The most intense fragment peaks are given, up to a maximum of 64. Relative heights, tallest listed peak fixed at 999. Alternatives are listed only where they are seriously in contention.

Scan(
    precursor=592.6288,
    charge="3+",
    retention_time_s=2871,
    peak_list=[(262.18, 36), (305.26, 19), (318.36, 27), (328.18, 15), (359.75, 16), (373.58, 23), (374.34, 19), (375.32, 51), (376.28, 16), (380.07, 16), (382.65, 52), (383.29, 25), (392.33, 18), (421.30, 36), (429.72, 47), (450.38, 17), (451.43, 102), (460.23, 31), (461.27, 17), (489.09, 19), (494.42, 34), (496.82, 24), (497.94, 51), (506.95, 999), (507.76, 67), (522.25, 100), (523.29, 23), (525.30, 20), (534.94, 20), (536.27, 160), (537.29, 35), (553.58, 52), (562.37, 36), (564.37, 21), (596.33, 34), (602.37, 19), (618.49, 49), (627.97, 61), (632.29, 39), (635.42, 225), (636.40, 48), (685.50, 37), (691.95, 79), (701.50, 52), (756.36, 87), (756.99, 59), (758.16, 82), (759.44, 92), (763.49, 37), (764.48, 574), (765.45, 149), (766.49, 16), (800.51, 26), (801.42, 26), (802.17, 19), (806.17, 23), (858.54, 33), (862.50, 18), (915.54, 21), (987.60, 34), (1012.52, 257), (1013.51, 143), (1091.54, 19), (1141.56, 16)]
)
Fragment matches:
ion	m/z
y2	262.18
y3	375.32
y3 isotope	376.28
b1	392.33
a2	451.43
y8++	506.95
y4	522.25
y4 isotope	523.29
b3	536.27
b9++	627.97
b4	635.42
b4 isotope	636.40
y5	685.50
b10++	701.50
b11++	758.16
b5	764.48
b5 isotope	765.45
y6	800.51
y7	915.54
y8	1012.52
y8 isotope	1013.51
b8	1091.54
y9	1141.56
ID: (itraq8)-SSGVEPDDYFLSR [99%]
Modifications: an iTRAQ 8-plex tag on the N-terminus
Molecular formula: C71[13C]7H118N19[15N]O27
Monoisotopic mass: 1774.8680 Da
Bond coverage: 10 of 12
Neutral mass: 1774.865 Da
Stretches of unproven order: S2-G3, S12-R13

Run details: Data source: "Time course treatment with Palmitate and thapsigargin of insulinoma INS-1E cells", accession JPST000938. Source organism: Rattus rattus. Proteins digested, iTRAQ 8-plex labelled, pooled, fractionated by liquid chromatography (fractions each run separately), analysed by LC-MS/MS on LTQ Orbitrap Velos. Sample conditions: material: INS-1E insulinoma cells; strain: INS-1E. Digestion: trypsin. These are CID spectra acquired on LTQ Orbitrap Velos. Fragments were measured at unit resolution, so match them within 0.5 m/z.